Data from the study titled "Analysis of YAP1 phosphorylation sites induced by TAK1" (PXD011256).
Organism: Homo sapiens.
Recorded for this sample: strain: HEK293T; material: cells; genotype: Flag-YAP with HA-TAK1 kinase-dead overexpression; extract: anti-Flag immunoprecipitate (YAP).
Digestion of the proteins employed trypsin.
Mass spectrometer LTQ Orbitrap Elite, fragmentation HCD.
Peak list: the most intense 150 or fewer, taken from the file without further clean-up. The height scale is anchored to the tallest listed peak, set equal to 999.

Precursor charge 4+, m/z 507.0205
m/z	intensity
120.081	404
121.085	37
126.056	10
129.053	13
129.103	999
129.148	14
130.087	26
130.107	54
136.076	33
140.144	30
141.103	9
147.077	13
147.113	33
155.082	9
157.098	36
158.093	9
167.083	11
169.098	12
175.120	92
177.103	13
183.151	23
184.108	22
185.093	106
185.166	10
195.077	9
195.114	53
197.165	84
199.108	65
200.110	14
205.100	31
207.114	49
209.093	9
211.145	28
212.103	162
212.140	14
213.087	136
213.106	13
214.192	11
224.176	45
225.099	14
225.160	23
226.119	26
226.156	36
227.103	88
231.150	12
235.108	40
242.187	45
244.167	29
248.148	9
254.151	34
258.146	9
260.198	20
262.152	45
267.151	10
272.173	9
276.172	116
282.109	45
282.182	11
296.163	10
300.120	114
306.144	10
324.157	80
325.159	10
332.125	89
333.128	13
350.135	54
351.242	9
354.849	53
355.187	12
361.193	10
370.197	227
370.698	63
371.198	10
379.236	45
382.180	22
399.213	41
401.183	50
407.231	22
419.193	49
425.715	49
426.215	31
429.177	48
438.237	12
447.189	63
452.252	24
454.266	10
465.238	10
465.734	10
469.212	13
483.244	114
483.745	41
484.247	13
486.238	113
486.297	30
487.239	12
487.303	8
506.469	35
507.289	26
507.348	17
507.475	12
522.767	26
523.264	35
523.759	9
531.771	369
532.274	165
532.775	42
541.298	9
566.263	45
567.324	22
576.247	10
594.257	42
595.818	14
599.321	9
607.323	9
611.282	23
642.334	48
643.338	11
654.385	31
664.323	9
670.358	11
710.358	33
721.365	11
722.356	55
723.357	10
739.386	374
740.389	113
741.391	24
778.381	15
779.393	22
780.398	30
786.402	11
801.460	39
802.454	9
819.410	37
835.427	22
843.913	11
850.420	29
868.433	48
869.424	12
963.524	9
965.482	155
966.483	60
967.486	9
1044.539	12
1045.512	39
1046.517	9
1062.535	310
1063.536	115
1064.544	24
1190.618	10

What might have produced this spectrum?
KLPDSFFKPPEPK(fo)SHSR, 0.90

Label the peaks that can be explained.
120.081 immonium F, 121.085 immonium F iso1, 158.093 y1-17, 175.120 y1, 183.151 internal LP-28, 185.093 internal PD-28, 195.114 internal PP, 199.108 internal PE-28, 200.110 internal PE-28 iso1, 207.114 internal SF-28, 209.093 internal PE-18, 211.145 internal LP, 213.087 internal PD, 214.192 a2, 224.176 b2-18, 225.099 internal SH, 225.160 b2-17, 226.156 internal KP, 227.103 internal PE, 235.108 internal SF, 242.187 b2, 254.151 internal PK(fo), 262.152 y2, 276.172 internal FK, 282.109 internal PDS-18, 300.120 internal PDS, 306.144 internal PPE-18, 324.157 internal PPE, 325.159 internal PPE iso1, 332.125 internal DSF-18, 333.128 internal DSF-18 iso1, 350.135 internal DSF, 354.849 y9^3, 355.187 y9^3 iso1, 361.193 y6-18^2, 370.197 y6^2, 370.698 y6^2 iso1, 371.198 y6^2 iso2, 382.180 y3-17, 399.213 y3, 425.715 y7-18^2, 426.215 y7-18^2 iso1, 447.189 internal PDSF, 452.252 internal KPPE, 454.266 b4, 469.212 y4-17, 483.244 y8^2, 483.745 y8^2 iso1, 484.247 y8^2 iso2, 486.238 y4, 487.239 y4 iso1, 522.767 y9-18^2, 523.264 y9-17^2, 531.771 y9^2, 532.274 y9^2 iso1, 532.775 y9^2 iso2, 541.298 b5, 594.257 internal PDSFF, 595.818 y10^2, 642.334 y5, 643.338 y5 iso1, 670.358 b6-18, 722.356 y6-17, 723.357 y6-17 iso1, 739.386 y6, 740.389 y6 iso1, 741.391 y6 iso2, 786.402 y13^2, 843.913 y14^2, 850.420 y7-18, 868.433 y7, 963.524 b8, 965.482 y8, 966.483 y8 iso1, 967.486 y8 iso2, 1045.512 y9-17, 1046.517 y9-17 iso1, 1062.535 y9, 1063.536 y9 iso1, 1064.544 y9 iso2, 1190.618 y10

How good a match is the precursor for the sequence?
Calculated m/z: 507.0193; error: +2.4 ppm.

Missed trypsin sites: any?
The sequence shows 1: after K1.

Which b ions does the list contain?
b2, b4, b5 and b8.

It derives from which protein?
Transcriptional coactivator YAP1 (YAP1, P46937), residues 90 to 106.